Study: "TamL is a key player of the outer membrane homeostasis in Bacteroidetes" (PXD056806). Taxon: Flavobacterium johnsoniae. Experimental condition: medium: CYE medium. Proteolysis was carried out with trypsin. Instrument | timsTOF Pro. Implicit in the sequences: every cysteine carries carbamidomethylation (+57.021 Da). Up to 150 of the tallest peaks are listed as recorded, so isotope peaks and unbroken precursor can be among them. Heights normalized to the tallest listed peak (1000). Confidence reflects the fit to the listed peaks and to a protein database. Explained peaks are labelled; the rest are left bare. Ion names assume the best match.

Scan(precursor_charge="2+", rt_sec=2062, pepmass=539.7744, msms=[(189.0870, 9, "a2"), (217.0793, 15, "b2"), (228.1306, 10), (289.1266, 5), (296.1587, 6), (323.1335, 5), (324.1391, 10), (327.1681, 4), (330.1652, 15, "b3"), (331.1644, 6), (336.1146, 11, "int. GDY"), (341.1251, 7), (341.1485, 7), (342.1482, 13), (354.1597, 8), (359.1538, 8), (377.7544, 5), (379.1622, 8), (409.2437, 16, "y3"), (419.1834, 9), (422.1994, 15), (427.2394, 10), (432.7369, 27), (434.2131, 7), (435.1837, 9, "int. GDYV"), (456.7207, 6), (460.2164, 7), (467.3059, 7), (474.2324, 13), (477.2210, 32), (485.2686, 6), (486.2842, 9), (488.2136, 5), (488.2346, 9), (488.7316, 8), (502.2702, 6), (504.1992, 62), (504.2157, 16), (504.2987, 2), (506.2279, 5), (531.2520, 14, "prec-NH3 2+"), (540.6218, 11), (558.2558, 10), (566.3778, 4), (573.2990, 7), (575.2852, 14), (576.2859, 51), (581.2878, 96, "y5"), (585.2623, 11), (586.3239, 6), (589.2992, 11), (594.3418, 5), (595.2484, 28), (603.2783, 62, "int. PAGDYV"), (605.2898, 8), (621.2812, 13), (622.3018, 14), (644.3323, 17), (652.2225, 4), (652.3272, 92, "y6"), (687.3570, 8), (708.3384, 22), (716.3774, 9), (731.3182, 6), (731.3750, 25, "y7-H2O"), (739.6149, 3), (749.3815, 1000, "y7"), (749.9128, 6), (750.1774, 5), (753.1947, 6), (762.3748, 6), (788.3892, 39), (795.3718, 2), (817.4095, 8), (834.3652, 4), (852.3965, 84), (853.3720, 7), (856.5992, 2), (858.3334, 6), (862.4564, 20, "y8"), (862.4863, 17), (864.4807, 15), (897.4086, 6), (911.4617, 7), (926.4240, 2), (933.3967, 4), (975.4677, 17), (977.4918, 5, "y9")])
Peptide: TDIPAGDYVK, probability 0.99
Modified residues: none | Elemental formula: C48H75N11O17 | Calculated mass: 1077.5342 Da | Error: +0.0 ppm | Bonds covered: 6 of 9 | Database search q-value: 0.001 | Organism: Flavobacterium johnsoniae | Observed mass: 1077.534 Da | Residues whose order the peaks leave open: G6-D7, Y8-K10